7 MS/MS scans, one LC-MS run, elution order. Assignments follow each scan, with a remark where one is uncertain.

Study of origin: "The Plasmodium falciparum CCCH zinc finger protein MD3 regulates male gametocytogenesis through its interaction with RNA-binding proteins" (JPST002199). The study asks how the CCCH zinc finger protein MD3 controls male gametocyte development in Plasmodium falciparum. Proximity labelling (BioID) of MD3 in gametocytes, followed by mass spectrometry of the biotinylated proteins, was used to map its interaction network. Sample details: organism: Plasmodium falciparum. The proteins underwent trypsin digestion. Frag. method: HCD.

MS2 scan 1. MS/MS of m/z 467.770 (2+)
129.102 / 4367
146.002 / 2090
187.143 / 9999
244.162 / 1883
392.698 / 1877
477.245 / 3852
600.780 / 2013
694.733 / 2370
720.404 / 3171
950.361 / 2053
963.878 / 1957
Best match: KQGYITPK [tentative]
Observed mass: 933.525 Da
Peak assignments:
- 244.16: y_2
- 477.25: b_4
- 129.10: y_1-H2O

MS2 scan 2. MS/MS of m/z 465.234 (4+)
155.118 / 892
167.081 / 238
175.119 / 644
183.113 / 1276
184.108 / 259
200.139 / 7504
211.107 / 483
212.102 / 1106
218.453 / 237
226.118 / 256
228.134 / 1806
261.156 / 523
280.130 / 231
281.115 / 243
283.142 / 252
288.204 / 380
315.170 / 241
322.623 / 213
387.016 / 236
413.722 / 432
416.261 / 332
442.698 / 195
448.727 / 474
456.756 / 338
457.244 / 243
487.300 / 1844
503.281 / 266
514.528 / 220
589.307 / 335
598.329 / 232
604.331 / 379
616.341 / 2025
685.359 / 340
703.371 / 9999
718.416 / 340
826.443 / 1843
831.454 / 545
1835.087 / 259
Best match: unassigned
Observed mass: 1856.907 Da

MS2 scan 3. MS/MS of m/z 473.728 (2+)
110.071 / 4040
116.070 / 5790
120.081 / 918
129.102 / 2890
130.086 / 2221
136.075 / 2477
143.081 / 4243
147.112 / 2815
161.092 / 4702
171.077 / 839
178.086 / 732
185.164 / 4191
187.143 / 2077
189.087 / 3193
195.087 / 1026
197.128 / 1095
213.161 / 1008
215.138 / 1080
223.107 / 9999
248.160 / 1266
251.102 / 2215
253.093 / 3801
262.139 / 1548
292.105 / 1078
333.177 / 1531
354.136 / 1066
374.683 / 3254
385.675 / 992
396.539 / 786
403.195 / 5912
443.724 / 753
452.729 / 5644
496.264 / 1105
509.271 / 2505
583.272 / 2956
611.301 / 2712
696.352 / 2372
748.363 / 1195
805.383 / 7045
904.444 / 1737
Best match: SYISYADK [good]
Backbone bonds with an ion: 5 of 7
Observed mass: 945.441 Da
Peak assignments:
- 147.11: y_1
- 262.14: y_2
- 333.18: y_3
- 583.27: y_5
- 696.35: y_6
- 251.10: b_2
- 129.10: y_1-H2O
- 130.09: y_1-NH3
- 223.11: a_2
- 136.08: immonium Y

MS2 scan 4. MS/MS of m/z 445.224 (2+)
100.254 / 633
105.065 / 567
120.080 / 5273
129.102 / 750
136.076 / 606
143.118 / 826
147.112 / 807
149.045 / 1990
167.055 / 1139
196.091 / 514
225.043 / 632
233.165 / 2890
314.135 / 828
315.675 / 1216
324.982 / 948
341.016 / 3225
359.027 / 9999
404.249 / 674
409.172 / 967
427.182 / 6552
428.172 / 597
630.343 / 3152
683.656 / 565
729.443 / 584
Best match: none found
Observed mass: 888.433 Da

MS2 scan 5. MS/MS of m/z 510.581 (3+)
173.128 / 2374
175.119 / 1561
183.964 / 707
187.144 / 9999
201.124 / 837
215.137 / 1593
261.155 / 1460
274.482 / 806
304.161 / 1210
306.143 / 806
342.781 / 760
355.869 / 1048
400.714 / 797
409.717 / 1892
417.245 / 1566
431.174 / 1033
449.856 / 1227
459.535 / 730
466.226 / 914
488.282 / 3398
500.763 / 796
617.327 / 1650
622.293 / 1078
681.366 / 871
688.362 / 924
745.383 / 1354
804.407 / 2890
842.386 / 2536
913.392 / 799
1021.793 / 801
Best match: unassigned
Observed mass: 1528.721 Da

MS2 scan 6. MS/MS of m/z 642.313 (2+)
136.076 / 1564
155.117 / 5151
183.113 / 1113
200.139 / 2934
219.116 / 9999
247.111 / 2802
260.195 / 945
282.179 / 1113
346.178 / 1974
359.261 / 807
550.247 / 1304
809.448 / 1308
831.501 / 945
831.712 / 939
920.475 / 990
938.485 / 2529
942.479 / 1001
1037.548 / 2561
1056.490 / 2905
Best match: unidentified
Observed mass: 1282.611 Da

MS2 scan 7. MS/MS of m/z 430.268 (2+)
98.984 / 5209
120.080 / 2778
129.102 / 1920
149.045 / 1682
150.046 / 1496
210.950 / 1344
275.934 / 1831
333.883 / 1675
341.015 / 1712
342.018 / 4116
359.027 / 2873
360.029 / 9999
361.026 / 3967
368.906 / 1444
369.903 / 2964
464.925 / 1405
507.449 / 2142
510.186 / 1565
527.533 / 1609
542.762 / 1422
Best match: not identified
Observed mass: 858.521 Da